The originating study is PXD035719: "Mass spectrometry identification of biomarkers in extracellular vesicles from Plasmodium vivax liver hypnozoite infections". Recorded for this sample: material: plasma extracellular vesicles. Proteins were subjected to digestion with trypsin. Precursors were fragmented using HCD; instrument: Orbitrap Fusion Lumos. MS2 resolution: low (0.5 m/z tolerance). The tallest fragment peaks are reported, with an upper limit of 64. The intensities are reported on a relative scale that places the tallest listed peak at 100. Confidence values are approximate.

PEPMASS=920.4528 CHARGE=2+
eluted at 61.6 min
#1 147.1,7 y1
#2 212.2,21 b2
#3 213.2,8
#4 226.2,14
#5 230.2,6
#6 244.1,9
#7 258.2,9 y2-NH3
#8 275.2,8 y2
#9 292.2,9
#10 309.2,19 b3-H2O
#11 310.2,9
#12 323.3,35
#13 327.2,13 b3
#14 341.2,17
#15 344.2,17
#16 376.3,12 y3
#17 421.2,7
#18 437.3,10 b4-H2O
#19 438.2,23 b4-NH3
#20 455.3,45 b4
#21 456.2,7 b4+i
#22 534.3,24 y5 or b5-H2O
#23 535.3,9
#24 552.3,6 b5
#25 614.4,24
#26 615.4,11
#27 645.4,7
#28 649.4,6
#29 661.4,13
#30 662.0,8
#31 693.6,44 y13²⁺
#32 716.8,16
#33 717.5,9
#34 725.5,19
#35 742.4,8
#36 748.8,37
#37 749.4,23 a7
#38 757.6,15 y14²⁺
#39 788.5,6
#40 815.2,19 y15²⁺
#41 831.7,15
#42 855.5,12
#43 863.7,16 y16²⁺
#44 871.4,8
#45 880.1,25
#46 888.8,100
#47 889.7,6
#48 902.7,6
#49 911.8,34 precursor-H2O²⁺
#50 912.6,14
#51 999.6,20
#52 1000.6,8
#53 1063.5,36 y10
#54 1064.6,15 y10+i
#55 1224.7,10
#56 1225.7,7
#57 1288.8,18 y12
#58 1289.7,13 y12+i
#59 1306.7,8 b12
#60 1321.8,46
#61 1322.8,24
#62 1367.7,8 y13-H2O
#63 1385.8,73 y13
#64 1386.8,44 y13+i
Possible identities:
1) NPDQPPKP[Oxidation]GMIDSATQK: fair, 70%
2) NPDQPPKPGM[Oxidation]IDSATQK: speculative, 25%
The doubt is over which residue is modified.
Neutral mass: 1838.891 Da